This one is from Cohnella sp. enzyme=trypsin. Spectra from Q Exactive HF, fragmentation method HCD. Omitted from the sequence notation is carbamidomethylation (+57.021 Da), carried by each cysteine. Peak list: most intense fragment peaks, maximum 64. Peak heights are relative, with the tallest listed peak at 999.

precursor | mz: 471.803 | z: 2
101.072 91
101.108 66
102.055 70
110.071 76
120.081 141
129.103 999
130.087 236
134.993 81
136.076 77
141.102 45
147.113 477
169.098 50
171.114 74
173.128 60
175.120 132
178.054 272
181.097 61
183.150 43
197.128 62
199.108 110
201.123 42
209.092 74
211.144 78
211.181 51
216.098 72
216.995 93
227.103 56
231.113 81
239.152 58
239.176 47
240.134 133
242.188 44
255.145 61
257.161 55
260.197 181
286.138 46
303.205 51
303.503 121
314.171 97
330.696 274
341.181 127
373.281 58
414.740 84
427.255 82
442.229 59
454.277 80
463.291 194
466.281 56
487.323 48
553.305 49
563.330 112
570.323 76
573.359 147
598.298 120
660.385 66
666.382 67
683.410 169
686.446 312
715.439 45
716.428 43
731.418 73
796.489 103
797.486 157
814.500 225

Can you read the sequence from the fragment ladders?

The precursor at m/z 471.803, charge 2+, has a neutral mass of 941.591 Da.

Take water plus a proton (19.018) as the start and read the y series from the C-terminus:
y1 147.113: +128.095 = K
y2 260.197: +113.084 = L/I
y3 373.281: +113.084 = L/I
y5 573.359: +200.078 = possibly A + E
y6 686.446: +113.087 = L/I
y7 814.500: +128.054 = Q
From the last y ion up to MH+: 128.10 = K

Series: b; read from: N-terminus; start: a proton (1.007):
b2 257.161: +256.154 = possibly K + Q
b 570.323: +313.162 = an open gap
b 683.410: +113.087 = L/I
b 796.489: +113.079 = L/I
Remainder from the last b ion to MH+ minus water: 128.10 = K

Sequence with mass gaps: KQL[gap 200.078]LLK. L = Leu or Ile.

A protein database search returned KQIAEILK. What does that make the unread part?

200.078 Da is AE, whose residues add up to 200.080.
Its calculated mass is 941.591 Da, and the precursor gives 941.591.

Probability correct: 99%
Peak labels: 101.072 = Imm-Q; 101.108 = a1; 102.055 = Imm-E; 129.103 = y1-H2O; 130.087 = y1-NH3; 147.113 = y1; 239.152 = b2-H2O; 240.134 = b2-NH3; 242.188 = y2-H2O; 257.161 = b2; 260.197 = y2; 314.171 = int. IAE; 373.281 = y3; 427.255 = int. IAEI; 442.229 = int. QIAE; 463.291 = precursor-NH3²⁺; 553.305 = b5-NH3; 570.323 = b5; 573.359 = y5; 666.382 = b6-NH3; 683.410 = b6; 686.446 = y6; 796.489 = b7; 797.486 = y7-NH3; 814.500 = y7